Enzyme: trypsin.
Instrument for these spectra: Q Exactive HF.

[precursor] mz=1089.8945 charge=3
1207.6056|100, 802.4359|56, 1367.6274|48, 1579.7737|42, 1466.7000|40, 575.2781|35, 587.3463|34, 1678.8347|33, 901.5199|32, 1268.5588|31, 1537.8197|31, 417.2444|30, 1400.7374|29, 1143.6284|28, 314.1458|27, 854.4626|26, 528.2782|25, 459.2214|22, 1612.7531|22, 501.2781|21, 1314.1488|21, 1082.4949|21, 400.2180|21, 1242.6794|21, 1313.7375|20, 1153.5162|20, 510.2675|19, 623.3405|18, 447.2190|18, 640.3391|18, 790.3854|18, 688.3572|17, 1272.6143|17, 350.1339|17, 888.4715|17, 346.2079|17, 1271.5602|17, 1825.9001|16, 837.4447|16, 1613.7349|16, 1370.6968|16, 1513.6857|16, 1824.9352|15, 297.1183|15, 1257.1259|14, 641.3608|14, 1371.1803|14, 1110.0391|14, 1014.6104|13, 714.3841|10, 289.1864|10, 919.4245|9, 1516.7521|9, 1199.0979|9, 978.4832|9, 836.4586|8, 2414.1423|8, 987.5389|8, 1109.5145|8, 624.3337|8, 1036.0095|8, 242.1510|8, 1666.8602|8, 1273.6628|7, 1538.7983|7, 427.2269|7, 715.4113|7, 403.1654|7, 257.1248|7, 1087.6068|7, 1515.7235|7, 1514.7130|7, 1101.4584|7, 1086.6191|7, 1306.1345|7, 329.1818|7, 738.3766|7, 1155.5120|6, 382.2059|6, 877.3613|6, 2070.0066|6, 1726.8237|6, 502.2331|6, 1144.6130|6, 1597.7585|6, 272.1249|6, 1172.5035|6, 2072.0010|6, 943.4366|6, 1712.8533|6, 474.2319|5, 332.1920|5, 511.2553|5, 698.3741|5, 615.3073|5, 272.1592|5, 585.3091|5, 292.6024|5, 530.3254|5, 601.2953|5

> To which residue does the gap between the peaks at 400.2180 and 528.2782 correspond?
Measured gap 128.0602 versus residue mass 128.0586: a match to glutamine (Q).

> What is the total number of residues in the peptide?
31 amino acid residues.

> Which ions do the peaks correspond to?
346.2079,y3 +QAK
417.2444,y4 +A
530.3254,y5 +L
587.3463,y6 +G
715.4113,y7 +Q
802.4359,y8 +S
901.5199,y9 +V
1014.6104,y10 +I
1143.6284,y11 +E
1313.7375,y13 +AV
1537.8197,y15 +HS
1666.8602,y16 +E
1824.9352,y18 +GT
978.4832,y19(2+) +M
1036.0095,y20(2+) +D
1207.6056,y23(2+) +PVF
1257.1259,y24(2+) +V
1314.1488,y25(2+) +N
1370.6968,y26(2+) +I
272.1592,b3 +TLG
400.2180,b4 +Q
528.2782,b5 +Q
641.3608,b6 +I
854.4626,b8 +NV
329.1818,y3-NH3
698.3741,y7-NH3
1199.0979,y23-NH3(2+)
382.2059,b4-H2O
510.2675,b5-H2O
511.2553,b5-NH3
623.3405,b6-H2O
624.3337,b6-NH3
738.3766,b7-NH3
836.4586,b8-H2O
837.4447,b8-NH3
1712.8533,b16-H2O
1516.7521,b29-H2O(2+)
242.1510,internal QI
257.1248,internal QQ
314.1458,internal GQQ
427.2269,internal LGQQ
459.2214,internal PVFD

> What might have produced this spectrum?
TLGQQINVPVFDMGTEHSAVEIVSQGLAQAK
Reliability: 99%

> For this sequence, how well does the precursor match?
Calculated m/z: 1089.8941; error: +0.3 ppm.